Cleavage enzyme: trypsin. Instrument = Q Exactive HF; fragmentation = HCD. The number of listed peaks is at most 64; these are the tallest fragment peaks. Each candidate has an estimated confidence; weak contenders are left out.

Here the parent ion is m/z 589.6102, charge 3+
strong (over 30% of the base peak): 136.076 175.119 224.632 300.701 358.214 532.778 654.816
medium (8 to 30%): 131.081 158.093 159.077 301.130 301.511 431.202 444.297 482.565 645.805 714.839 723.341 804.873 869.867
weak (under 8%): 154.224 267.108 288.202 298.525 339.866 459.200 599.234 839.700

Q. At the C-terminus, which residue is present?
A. R = arginine.

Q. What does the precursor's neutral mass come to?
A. It comes to 1765.809 Da, via (m/z − 1.00728) × 3.

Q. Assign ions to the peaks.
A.
131.081: a2
136.076: Imm-Y
158.093: y1-NH3
159.077: b2
175.119: y1
267.108: int HE
288.202: y2
300.701: y5^2+
301.130: int YH
358.214: y6^2+
431.202: a4
444.297: y4
459.200: b4
482.565: y12^3+
532.778: y9^2+
645.805: y11-H2O^2+
654.816: y11^2+
723.341: y12^2+
804.873: y13^2+

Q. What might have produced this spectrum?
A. SAYHEDAYDDRGVIR (99%)